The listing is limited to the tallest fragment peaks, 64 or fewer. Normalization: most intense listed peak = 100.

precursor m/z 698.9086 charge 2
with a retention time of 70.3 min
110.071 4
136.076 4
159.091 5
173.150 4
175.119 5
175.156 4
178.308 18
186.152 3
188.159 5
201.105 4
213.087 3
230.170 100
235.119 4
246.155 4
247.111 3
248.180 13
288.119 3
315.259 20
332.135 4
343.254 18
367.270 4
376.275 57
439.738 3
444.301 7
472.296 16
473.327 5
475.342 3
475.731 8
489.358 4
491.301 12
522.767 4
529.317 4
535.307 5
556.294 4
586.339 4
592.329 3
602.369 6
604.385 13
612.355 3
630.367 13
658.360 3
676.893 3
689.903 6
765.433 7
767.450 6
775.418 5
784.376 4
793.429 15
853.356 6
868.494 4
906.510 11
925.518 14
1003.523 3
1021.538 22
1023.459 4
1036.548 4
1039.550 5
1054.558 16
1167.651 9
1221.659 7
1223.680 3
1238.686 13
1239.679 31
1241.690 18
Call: (tmt)-IEGTYIDK(tmt)
Posterior probability: 50%
Runners-up: (tmt)-LEGTYLDK(tmt) [50%]
Measured neutral mass: 1395.803 Da
Fragment matches (first sequence):
376.28 y1
491.30 y2
604.39 y3
767.45 y4
868.49 y5
925.52 y6
1054.56 y7
343.25 b1
472.30 b2
529.32 b3
630.37 b4
793.43 b5
906.51 b6
1021.54 b7
1036.55 y7-H2O
612.36 b4-H2O
775.42 b5-H2O
1003.52 b7-H2O
315.26 a1
444.30 a2
602.37 a4
765.43 a5
689.90 precursor-H2O++
288.12 internal-EGT
136.08 immonium Y
230.17 cleaved tag

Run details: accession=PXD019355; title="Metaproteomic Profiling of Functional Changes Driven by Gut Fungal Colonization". The sample material stems from Mus musculus. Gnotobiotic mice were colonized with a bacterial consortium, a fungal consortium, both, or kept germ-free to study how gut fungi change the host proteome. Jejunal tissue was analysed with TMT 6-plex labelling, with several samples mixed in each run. Experimental condition: material: jejunal tissue. The enzyme used for digestion was trypsin. Recorded with HCD fragmentation (instrument: Orbitrap Fusion Lumos).